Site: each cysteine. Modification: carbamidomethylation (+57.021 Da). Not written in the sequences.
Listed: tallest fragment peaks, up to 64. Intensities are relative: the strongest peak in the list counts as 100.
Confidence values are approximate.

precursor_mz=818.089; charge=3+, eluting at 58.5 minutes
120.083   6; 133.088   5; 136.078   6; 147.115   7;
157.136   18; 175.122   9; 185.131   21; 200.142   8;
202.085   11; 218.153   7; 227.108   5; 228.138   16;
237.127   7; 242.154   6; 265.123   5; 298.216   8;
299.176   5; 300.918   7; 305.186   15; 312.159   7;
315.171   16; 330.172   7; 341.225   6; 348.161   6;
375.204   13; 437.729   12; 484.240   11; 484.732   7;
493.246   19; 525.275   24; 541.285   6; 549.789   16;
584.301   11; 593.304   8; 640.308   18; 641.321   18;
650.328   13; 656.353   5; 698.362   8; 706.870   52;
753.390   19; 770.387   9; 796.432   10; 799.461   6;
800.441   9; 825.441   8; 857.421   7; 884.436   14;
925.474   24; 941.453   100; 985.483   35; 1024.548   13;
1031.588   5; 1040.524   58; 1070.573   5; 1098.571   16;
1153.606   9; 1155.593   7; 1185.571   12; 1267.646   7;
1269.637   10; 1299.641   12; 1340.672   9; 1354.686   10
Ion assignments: 136.078 [immonium Y], 147.115 [y1], 157.136 [a2], 185.131 [b2], 200.142 [y2-H2O], 202.085 [int(NS)], 218.153 [y2], 228.138 [int(NL)], 242.154 [b3], 305.186 [y3], 315.171 [int(ISN)], 484.240 [b9-H2O++], 484.732 [b9-NH3++], 493.246 [b9++], 525.275 [y5], 549.789 [b10++], 584.301 [b11-H2O++], 593.304 [b11++], 640.308 [y6], 641.321 [b12-H2O++], 650.328 [b12++], 698.362 [b13-NH3++], 706.870 [b13++], 753.390 [y7], 770.387 [b7], 857.421 [b8], 884.436 [y8], 941.453 [y9], 985.483 [b9], 1040.524 [y10], 1070.573 [a10], 1098.571 [b10], 1153.606 [y11], 1267.646 [y12], 1299.641 [b12], 1354.686 [y13]
Peptide matches:
  ALGREENSQISNLVGMLDGYSAK: 0.99
Modified residues: none
Formula: C103H170N30O37S
Share of listed intensity explained: 73%
Bonds covered: 17 of 22
Residues the ladder does not order: A1-L2, R4-N7, G19-Y20

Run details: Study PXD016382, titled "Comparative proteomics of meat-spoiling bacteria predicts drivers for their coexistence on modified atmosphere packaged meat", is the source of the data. The sample: material: bacterial cells; medium: meat simulation medium; time: exponential growth phase. Cleavage enzyme: trypsin. Instrument: Q Exactive HF-X (fragmentation by HCD).